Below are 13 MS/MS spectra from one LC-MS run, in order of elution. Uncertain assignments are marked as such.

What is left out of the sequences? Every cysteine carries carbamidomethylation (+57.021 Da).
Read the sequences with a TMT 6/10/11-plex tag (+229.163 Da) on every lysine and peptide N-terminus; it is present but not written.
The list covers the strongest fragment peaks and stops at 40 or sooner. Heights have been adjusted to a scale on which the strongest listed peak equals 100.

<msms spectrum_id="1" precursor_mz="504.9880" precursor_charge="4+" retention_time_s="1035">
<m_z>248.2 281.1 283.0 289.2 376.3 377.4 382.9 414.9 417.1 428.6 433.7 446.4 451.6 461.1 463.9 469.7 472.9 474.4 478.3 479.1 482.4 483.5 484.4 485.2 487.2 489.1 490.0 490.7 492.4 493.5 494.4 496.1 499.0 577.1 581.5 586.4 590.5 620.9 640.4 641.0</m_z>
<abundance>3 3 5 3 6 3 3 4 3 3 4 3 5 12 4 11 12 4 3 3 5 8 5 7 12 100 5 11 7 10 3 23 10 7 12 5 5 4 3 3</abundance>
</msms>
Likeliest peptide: unidentified

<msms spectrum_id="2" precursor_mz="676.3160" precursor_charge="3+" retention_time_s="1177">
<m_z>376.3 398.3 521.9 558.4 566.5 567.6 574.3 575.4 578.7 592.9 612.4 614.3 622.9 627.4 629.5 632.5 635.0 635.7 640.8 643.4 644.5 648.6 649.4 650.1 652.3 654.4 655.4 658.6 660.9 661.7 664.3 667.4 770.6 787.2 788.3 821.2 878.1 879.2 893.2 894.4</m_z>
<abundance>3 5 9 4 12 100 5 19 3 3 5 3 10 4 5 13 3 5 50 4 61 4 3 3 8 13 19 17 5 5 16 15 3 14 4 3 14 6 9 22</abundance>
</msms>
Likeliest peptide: none found

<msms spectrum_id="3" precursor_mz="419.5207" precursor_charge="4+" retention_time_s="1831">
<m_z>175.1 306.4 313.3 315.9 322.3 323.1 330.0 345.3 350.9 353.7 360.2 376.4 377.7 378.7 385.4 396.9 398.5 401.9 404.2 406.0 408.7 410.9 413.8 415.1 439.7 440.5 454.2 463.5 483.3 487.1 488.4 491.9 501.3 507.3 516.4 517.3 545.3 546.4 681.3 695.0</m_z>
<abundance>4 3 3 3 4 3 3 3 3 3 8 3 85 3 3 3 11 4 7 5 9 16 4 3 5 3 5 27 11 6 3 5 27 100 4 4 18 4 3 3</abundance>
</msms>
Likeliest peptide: none found

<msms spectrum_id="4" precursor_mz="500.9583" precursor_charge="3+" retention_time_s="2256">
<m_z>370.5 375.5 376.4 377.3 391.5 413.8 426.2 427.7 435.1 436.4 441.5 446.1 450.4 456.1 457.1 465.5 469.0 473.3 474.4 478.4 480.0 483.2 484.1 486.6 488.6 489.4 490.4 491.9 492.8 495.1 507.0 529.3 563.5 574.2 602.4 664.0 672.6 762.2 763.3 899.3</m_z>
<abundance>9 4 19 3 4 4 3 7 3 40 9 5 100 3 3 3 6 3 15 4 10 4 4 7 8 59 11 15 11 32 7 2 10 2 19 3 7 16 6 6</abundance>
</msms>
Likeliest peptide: LCSGDHILK (fairly confident, 90%)
PTMs: only the fixed ones; Chemical formula: C60[13C]8H115N15[15N]2O18S; Theoretical neutral mass: 1499.8536 Da; Mass error: -0.3 ppm; Cleavages seen: 5 of 8; Protein: Multiple PDZ domain protein (MPDZ, O75970); Order taken from the database: L1-G4
Matched peaks:
b6^2	450.4
y2	489.4
precursor-H2O^3	495.1
y1	376.4
y3	602.4
b5	762.2
y2+i	490.4
b8^2	563.5
y4^2	370.5
b6-H2O^2	441.5
y5^2	427.7
b5+i	763.3
y1+i	377.3

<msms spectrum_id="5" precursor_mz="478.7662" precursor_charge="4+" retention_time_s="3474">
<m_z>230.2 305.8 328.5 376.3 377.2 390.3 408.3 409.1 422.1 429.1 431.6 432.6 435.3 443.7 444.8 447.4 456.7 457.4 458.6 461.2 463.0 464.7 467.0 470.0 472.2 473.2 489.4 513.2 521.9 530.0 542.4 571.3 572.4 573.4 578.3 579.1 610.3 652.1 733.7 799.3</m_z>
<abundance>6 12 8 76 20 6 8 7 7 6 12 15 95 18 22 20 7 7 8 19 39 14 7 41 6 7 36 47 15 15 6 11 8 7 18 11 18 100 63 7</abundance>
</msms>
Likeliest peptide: RAAAGAGGARAAGPTGGASR (doubtful, 25%)
Matched peaks:
b15^2	733.7
b15^3	489.4
y5	447.4
a4	571.3
b2	457.4
y4	390.3

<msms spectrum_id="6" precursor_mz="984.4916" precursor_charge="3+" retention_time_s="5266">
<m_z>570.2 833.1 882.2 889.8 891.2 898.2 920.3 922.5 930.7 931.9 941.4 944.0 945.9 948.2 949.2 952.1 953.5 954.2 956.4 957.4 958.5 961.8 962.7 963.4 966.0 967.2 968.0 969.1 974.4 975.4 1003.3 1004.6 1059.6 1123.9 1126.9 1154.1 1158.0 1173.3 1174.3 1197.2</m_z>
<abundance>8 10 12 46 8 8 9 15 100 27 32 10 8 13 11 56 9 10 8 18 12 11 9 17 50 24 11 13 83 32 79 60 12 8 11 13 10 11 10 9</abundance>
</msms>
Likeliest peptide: unidentified

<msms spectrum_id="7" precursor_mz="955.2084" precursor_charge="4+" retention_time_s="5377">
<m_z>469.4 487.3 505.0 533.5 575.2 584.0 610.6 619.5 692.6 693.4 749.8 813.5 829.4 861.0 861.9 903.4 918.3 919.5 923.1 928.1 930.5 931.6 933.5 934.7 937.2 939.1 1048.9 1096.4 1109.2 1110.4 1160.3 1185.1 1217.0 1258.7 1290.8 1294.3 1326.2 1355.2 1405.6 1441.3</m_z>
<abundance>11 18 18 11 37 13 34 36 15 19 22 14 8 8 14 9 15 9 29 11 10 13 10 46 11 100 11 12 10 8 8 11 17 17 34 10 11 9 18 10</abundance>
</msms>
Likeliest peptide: not identified

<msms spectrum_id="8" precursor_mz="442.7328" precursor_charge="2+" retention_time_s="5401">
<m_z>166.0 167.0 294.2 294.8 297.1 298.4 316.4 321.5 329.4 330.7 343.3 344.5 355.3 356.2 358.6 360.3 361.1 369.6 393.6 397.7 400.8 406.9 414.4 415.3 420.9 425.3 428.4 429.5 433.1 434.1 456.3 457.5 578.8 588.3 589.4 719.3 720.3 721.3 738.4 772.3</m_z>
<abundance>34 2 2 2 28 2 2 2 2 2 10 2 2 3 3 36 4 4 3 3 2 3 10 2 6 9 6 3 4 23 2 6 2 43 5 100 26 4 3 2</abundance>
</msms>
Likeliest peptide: unknown

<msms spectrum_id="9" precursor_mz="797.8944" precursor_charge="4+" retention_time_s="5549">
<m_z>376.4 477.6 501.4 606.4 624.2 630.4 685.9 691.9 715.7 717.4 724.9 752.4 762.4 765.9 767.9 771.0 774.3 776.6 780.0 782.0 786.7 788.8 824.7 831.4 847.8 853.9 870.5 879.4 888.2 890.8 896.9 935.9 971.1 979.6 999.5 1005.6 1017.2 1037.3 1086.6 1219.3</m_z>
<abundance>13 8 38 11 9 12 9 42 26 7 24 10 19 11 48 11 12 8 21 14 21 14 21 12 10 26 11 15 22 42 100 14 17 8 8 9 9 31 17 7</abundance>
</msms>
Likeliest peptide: unassigned

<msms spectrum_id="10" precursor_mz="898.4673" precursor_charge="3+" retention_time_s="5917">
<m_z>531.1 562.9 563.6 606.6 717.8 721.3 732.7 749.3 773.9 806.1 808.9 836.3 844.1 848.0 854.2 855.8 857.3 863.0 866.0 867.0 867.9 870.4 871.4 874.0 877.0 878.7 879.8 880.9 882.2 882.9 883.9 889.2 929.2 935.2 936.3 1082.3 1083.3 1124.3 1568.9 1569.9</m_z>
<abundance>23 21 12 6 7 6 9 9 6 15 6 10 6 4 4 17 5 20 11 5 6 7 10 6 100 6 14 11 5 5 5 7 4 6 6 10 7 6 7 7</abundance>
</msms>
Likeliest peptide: unassigned

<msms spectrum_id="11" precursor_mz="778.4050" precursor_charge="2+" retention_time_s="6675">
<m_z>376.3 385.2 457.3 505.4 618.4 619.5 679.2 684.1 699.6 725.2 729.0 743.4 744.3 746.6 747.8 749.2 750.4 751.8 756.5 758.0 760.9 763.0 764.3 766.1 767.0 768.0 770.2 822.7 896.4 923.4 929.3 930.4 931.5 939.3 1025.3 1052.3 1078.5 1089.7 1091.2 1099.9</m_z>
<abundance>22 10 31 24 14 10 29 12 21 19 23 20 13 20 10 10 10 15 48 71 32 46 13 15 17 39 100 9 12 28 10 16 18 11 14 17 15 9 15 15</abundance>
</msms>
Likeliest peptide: unassigned

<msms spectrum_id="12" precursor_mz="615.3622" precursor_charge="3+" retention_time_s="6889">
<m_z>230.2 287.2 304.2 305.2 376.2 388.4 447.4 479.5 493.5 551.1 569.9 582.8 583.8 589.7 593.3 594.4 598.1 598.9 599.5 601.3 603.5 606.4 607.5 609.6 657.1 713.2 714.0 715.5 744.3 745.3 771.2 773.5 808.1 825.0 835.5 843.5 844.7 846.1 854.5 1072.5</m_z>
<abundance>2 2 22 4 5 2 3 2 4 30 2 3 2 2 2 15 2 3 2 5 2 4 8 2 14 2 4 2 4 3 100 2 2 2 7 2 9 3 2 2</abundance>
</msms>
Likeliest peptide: GKMPIDLVIDER (confident, 98%)
PTMs: only the fixed ones; Chemical formula: C76[13C]8H144N18[15N]2O23S; Theoretical neutral mass: 1843.0643 Da; Mass error: +0.3 ppm; Cleavages seen: 7 of 11; Protein: Homeobox protein Meis2 (MEIS2, O14770); Order taken from the database: G1-M3, P4-I5, I9-D10
Matched peaks:
b10^2	771.2
b6^2	551.1
y2	304.2
b8^2	657.1
a4	844.7
b7^2	607.5
b11^2	835.5
y6	744.3
b5^2	493.5
b3^2	388.4
precursor-H2O^3	609.6

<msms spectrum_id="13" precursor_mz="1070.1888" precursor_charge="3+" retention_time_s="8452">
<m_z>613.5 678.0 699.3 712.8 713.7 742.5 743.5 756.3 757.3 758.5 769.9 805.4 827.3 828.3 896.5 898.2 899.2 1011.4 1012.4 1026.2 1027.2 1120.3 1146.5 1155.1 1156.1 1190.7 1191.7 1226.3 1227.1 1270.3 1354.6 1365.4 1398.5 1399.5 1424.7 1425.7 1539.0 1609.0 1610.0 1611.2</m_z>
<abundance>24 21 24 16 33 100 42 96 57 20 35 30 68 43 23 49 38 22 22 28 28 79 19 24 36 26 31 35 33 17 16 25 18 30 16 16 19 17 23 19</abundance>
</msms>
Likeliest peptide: AGAEGGAGGADGQGAGPGAAESGALTASRSPGPGGR (tentative, 60%)
Matched peaks: no ion series assigned

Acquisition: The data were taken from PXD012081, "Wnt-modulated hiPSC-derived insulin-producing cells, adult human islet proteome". The sample comes from Homo sapiens. Experimental condition: run type: fraction series; material: hiPSC-derived pancreatic endocrine cells and adult pancreatic islets (mixed in TMT pool); extract: basic pH reversed-phase peptide fraction. Enzymatic digestion was performed using trypsin. The fragmentation method was CID, and the measurements were made on Orbitrap Fusion. Expect fragment mass errors of up to 0.5 m/z.